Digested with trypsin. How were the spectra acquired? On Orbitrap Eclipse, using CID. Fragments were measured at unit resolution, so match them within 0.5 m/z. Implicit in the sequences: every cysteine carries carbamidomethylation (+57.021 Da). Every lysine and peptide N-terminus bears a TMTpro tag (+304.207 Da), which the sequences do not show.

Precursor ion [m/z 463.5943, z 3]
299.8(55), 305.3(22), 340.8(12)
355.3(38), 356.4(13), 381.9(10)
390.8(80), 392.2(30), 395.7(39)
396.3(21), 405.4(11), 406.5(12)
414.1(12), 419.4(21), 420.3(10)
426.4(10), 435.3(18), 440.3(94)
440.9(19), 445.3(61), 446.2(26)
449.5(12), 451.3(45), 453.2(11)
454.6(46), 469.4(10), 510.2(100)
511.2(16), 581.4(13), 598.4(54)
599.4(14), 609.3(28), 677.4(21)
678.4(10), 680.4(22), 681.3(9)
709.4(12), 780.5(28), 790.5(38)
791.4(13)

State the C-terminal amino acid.
Arginine (R)

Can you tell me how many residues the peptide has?
Number of residues: 9.

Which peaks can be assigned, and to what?
y(3)+ = 453.2, y(4)+ = 510.2, y(5)+ = 609.3, y(6)+ = 680.4, y(6)++ = 340.8, b(2)+ = 581.4, b(3)+ = 709.4, b(4)+ = 780.5, b(4)++ = 390.8, b(4)-H2O++ = 381.9, y(5)++ or y(2)-NH3+ = 305.3, a(1)+ or b(5)++ = 440.3, y(4)+ isotope = 511.2, y(6)+ isotope = 681.3

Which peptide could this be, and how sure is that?
YLQAVGMFR
Chance of being right: 99%